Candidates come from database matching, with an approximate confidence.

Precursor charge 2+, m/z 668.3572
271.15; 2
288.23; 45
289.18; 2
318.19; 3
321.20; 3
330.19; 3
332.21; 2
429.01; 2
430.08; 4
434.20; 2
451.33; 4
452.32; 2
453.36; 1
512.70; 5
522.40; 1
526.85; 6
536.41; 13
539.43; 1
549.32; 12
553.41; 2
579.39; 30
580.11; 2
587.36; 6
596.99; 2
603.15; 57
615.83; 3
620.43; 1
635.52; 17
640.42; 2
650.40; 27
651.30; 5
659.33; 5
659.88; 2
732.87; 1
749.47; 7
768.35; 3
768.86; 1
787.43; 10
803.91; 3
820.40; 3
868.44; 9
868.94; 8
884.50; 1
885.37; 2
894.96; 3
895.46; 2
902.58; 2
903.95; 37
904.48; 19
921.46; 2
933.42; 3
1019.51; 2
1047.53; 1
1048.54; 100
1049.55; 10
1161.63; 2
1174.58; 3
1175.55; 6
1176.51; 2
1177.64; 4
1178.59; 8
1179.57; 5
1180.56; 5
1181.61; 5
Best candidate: (tmtpro)-EDAEALDIR (0.99)
Elemental formula: C50[13C]7H95N13[15N]2O21 | Error: -0.3 ppm | Intensity explained: 39% | Protein: ATP-dependent DNA helicase rep (KY5_3645, A0A291QB10) | Protein positions: 37-45 | Measured neutral mass: 1334.700 Da
Assigned peaks: [(288.23, "y2"), (587.36, "y5"), (787.43, "y7"), (902.58, "y8"), (434.20, "b1"), (549.32, "b2"), (749.47, "b4"), (820.40, "b5"), (933.42, "b6"), (1048.54, "b7"), (1161.63, "b8"), (271.15, "y2-NH3"), (884.50, "y8-H2O"), (659.33, "precursor-H2O++"), (1049.55, "b7 isotope")]

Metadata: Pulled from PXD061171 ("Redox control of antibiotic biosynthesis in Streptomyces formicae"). The sample was prepared from Streptomyces formicae. Enzymatic digestion was performed using trypsin. Mass spectrometer Orbitrap Eclipse, fragmentation CID. Fragment masses are of low resolution, good to about 0.5 m/z.